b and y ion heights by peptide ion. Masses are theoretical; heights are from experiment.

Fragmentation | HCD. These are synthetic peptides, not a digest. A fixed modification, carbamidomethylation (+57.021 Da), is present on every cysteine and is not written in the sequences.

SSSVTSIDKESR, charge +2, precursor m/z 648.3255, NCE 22
175.071 5 b2
175.119 7 y1
262.103 10 b3
262.151 100 y2
361.172 12 b4
391.194 8 y3
462.219 11 b5
468.243 26 y8++
517.777 22 y9++
519.289 48 y4
561.293 67 y10++
604.810 14 y11++
634.315 35 y5
747.400 22 y6
777.362 19 b8
834.432 38 y7
935.479 80 y8
1034.500 56 b10
1121.580 8 y10

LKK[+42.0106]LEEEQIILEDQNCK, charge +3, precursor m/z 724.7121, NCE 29
147.113 4 y1
242.186 4 b2
307.143 9 y2
412.292 5 b3
421.186 11 y3
456.755 5 b7++
510.245 4 y8++
520.785 50 b8++
525.376 4 b4
549.245 14 y4
577.327 28 b9++
654.419 7 b5
664.272 39 y5
783.461 4 b6
793.315 70 y6
906.399 100 y7
912.504 18 b7
1019.483 59 y8
1040.562 53 b8
1132.567 16 y9
1153.646 38 b9
1266.730 10 b10

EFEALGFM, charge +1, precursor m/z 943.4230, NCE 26
150.058 12 y1
277.118 29 b2
297.127 24 y2
406.161 43 b3
467.232 42 y4
477.198 100 b4
538.269 29 y5
590.282 75 b5
647.304 61 b6
794.372 70 b7

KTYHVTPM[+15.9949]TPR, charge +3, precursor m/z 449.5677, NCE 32
175.119 10 y1
230.150 1 b2
265.640 18 b4++
272.172 12 y2
309.157 65 y5++
315.174 9 b5++
359.681 7 y6++
365.698 11 b6++
373.219 20 y3
393.213 2 b3
414.224 2 b7++
477.745 13 y8++
520.255 20 y4
530.272 76 b4
559.277 3 y9++
609.800 6 y10++
617.308 100 y5
629.341 10 b5
718.355 29 y6
730.388 4 b6
817.424 12 y7
954.483 2 y8

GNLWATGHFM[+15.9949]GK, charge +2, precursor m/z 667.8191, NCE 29
147.113 5 y1
172.072 57 b2
204.134 12 y2
285.156 60 b3
351.170 14 y3
432.705 4 y8++
471.235 20 b4
498.238 20 y4
525.745 42 y9++
542.272 12 b5
582.287 22 y10++
635.297 12 y5
639.308 3 y11++
692.318 30 y6
793.366 63 y7
837.400 4 b8
864.403 100 y8
1050.483 50 y9

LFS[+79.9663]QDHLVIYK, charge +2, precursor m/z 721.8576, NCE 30
147.113 46 y1
261.160 15 b2
310.176 100 y2
423.260 45 y3
428.158 6 b3
508.282 5 y8++
522.329 18 y4
591.781 22 y9++
635.413 11 y5
665.316 8 y10++
671.244 4 b5
772.472 23 y6
808.303 6 b6
887.499 18 y7
921.387 9 b7
1015.557 23 y8
1020.455 24 b8
1133.539 21 b9
1182.555 13 y9
1296.602 7 b10

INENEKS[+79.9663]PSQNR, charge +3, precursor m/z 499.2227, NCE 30
175.119 8 y1
228.134 20 b2
289.162 9 y2
301.156 13 y5++
417.220 16 y3
504.252 12 y4
570.246 23 y9++
601.305 57 y5
634.767 43 y10++
691.788 100 y11++
768.304 10 y6
896.399 7 y7

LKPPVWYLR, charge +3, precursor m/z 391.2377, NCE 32
175.119 38 y1
242.186 7 b2
288.203 30 y2
339.239 4 b3
417.237 11 y6++
436.292 3 b4
451.266 97 y3
465.763 24 y7++
529.811 1 y8++
535.360 4 b5
637.346 100 y4
736.414 11 y5
833.467 30 y6
930.520 4 y7

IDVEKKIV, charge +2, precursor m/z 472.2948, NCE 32
118.086 25 y1
229.118 100 b2
231.170 16 y2
308.705 4 y5++
328.187 13 b3
357.213 17 b6++
358.239 52 y6++
359.265 38 y3
413.755 18 b7++
415.753 65 y7++
457.229 12 b4
487.360 43 y4
585.324 7 b5
616.403 45 y5
713.419 85 b6
715.471 37 y6
826.503 11 b7
830.498 55 y7

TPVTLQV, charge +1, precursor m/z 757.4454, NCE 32
199.108 36 b2
246.145 39 y2
298.176 92 b3
359.229 6 y3
399.224 100 b4
460.277 5 y4
512.308 33 b5
640.366 24 b6
656.398 9 y6